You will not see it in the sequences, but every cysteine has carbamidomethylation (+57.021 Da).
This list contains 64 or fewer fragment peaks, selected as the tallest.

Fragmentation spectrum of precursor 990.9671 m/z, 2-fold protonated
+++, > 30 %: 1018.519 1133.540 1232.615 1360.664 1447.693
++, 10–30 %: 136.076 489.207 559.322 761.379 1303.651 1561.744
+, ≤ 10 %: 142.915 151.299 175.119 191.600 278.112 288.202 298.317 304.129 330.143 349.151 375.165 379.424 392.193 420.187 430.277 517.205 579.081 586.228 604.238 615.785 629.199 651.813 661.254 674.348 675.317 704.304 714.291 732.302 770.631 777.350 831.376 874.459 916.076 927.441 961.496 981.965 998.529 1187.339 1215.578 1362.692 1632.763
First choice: AGYGANSGAVDGSLSDEAALR (99%)
Modifications: none; Formula: C81H129N25O33; Share of listed intensity explained: 85%; Backbone bonds with an ion: 16 of 20; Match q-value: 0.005; From protein: Peptidoglycan-associated lipoprotein (pal, Q9I4Z4); Location: 42-62; Observed mass: 1979.920 Da
Fragment assignments: y11 1133.540, y10 1018.519, y14 1360.664, y12 1232.615, y15 1447.693, y16 1561.744, y7 761.379, imm(Y) 136.076, y5 559.322, y13 1303.651, a5 392.193, b4 349.151, b9-17 732.302, y1 175.119, b6-17 517.205, y8 874.459, b10-17 831.376, parent-18^2 981.965, y4 430.277, y9 961.496, b5 420.187, int GYG 278.112, b7-17 604.238, y17 1632.763, y12-17 1215.578, y6 674.348, b8-17 661.254, int GANS 330.143, y2 288.202

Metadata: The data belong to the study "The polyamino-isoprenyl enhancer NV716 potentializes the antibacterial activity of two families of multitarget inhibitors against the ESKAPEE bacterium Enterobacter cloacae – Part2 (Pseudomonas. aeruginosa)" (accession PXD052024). Derived from Pseudomonas aeruginosa BWHPSA046. Sample details: strain: PAO1; material: total cell lysate; extract: streptavidin enrichment of desthiobiotin-clicked proteins. Cleavage enzyme: trypsin. Instrument = Q Exactive Plus. Note that fragments of known charge are reported as if singly charged.